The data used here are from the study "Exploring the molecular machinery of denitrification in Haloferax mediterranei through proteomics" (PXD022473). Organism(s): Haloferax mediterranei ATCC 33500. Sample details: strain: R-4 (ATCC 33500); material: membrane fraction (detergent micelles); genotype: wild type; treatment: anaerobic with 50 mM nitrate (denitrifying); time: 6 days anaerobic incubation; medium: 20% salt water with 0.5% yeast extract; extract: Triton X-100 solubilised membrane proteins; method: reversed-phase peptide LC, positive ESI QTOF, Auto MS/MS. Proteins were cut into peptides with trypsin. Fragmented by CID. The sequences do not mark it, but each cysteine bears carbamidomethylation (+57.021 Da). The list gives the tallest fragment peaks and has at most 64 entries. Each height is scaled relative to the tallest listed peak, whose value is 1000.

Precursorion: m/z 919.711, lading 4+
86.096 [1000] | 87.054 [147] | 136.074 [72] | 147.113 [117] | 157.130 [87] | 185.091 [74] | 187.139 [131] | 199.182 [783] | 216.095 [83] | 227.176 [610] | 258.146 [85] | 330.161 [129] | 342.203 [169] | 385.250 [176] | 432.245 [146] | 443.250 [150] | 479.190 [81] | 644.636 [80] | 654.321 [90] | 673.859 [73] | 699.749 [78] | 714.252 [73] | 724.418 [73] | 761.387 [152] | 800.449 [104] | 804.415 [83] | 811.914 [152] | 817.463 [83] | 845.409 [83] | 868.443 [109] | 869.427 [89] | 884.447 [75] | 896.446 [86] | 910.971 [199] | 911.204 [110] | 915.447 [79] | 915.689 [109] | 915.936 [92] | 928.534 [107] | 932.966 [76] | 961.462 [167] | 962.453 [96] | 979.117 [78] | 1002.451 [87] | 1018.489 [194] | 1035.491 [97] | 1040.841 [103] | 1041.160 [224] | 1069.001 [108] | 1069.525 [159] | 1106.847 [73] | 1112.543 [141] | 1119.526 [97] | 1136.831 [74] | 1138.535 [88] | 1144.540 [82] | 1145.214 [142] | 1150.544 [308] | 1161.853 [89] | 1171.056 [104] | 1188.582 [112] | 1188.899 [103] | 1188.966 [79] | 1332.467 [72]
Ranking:
#1 LLDTLSVVHETETTTNGEGEEVETYKPGTLGVEK (strong, 90%)
Calculated monoisotopic mass: 3674.8051 Da; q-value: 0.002; Source protein: ABC transporter substrate-binding protein (dppA, I3R0P6); Precursor neutral mass: 3674.815 Da; Order taken from the database: S6-T13, G19-Y25, P27-L30, G31-E33
Assigned peaks: y1 at 147.113, y4 at 432.245, y8 at 800.449, y9 at 928.534, y16 2+ at 868.443, y17 2+ at 932.966, y18 2+ at 961.462, y19 2+ at 1018.489, y20 2+ at 1069.001, y21 2+ at 1119.526, y29 3+ at 1040.841, y32 3+ at 1150.544, b2 at 227.176, b3 at 342.203, b4 at 443.250, y2-H2O at 258.146, b7-H2O at 724.418, b14-H2O 2+ at 761.387, b15-H2O 2+ at 811.914, b16-NH3 2+ at 869.427, b18-NH3 2+ at 962.453, a2 at 199.182, prec-NH3 4+ at 915.447, imm. L/I at 86.096, imm. Y at 136.074, prec-NH3 4+ M+1 at 915.689, prec-NH3 4+ M+2 at 915.936